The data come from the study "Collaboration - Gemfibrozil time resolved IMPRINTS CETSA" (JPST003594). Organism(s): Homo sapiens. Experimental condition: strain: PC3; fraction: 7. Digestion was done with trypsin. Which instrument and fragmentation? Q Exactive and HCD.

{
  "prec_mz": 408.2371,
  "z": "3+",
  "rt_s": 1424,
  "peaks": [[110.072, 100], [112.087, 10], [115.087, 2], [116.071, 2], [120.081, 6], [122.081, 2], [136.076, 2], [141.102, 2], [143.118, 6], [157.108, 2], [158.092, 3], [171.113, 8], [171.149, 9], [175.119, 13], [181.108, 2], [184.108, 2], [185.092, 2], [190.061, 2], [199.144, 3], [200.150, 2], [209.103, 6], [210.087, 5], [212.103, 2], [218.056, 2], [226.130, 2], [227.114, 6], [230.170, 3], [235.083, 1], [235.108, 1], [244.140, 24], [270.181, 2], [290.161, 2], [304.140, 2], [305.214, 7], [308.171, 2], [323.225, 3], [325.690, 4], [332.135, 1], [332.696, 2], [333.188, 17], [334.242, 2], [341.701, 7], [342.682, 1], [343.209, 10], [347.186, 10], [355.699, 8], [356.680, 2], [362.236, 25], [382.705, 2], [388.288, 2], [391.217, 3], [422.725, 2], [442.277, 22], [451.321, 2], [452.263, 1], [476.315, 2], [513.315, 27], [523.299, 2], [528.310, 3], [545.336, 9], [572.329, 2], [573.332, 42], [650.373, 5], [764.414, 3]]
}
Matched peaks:
- 110.07: Imm-H
- 112.09: Imm-R-17
- 143.12: internal-AV-28
- 157.11: y(1)-18
- 158.09: y(1)-17
- 171.11: internal-AV
- 171.15: internal-VV-28
- 175.12: y(1)
- 181.11: internal-HA-28
- 184.11: internal-PN-28
- 199.14: internal-VV
- 209.10: internal-HA
- 212.10: internal-PN
- 226.13: y(2)-18
- 227.11: y(2)-17
- 244.14: y(2)
- 270.18: internal-AVV
- 305.21: cleaved tag
- 308.17: internal-HAV
- 325.69: y(6)^2
- 334.24: a(1)
- 343.21: y(3)
- 347.19: b(4)-17^2
- 355.70: b(4)^2
- 362.24: b(1)
- 391.22: b(5)^2
- 422.73: y(8)-17^2
- 442.28: y(4)
- 513.32: y(5)
- 545.34: a(3)
- 573.33: b(3)
- 650.37: y(6)
- 764.41: y(7)
Sequence: (tmtpro)-GPNHAVVS(-h2o)R - 90%
Modified residues: a TMTpro tag on the N-terminus and dehydration on S8
Monoisotopic mass: 1221.6903 Da
Mass error: -0.7 ppm
Explained intensity: 81%
Backbone bonds with an ion: 8 of 8
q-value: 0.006
Protein: Serotransferrin (TF, Q29443)
Position in protein: 608-616
Taxon: Bos taurus
Stretches of unproven order: none